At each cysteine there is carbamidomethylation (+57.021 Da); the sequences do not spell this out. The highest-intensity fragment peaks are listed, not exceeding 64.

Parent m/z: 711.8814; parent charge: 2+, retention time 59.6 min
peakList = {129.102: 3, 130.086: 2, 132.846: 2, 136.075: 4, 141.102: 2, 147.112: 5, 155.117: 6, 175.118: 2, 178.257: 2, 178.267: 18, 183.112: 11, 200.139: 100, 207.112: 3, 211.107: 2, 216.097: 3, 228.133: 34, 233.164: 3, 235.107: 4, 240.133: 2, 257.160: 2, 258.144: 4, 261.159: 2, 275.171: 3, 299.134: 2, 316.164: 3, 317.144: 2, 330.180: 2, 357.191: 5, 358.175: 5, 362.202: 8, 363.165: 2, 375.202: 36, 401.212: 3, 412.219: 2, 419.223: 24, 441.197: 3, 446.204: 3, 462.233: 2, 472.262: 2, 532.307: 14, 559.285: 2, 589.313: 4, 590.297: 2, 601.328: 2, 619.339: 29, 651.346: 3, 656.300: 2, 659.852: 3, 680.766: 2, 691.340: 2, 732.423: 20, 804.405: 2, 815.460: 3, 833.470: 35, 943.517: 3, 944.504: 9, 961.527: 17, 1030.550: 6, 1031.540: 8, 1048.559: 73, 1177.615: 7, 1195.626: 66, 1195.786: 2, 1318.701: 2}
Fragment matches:
m/z 147.112: y1
m/z 275.171: y2
m/z 362.202: y3
m/z 419.223: y4
m/z 532.307: y5
m/z 619.339: y6
m/z 732.423: y7
m/z 833.470: y8
m/z 961.527: y9
m/z 1048.559: y10
m/z 1195.626: y11
m/z 228.133: b2
m/z 375.202: b3
m/z 462.233: b4
m/z 590.297: b5
m/z 691.340: b6
m/z 129.102: y1-H2O
m/z 130.086: y1-NH3
m/z 257.160: y2-H2O
m/z 258.144: y2-NH3
m/z 401.212: y4-H2O
m/z 601.328: y6-H2O
m/z 815.460: y8-H2O
m/z 943.517: y9-H2O
m/z 944.504: y9-NH3
m/z 472.262: y9-H2O²⁺
m/z 1030.550: y10-H2O
m/z 1031.540: y10-NH3
m/z 1177.615: y11-H2O
m/z 589.313: y11-H2O²⁺
m/z 211.107: b2-NH3
m/z 357.191: b3-H2O
m/z 358.175: b3-NH3
m/z 200.139: a2
m/z 207.112: int(FS-CO)
m/z 216.097: int(SQ)
m/z 233.164: int(LF-CO)
m/z 235.107: int(FS)
m/z 261.159: int(LF)
m/z 299.134: int(SQT-H2O)
m/z 317.144: int(SQT)
m/z 363.165: int(FSQ)
Top candidate: NLFSQTLSLGSQK
Chance of being right: 99%
Mods: none
Molecular formula: C62H103N17O21
Bonds covered: 11 of 12
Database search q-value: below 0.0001
Source protein: NAD-dependent protein deacetylase (SIRT2, A0A0A0MVF2)
Location: 43-55
Observed mass: 1421.748 Da

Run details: Experimental condition: organism: Papio (baboon). The protein sample was treated with trypsin for digestion. Peptides were fragmented with HCD and the spectra were recorded on Orbitrap Fusion Lumos.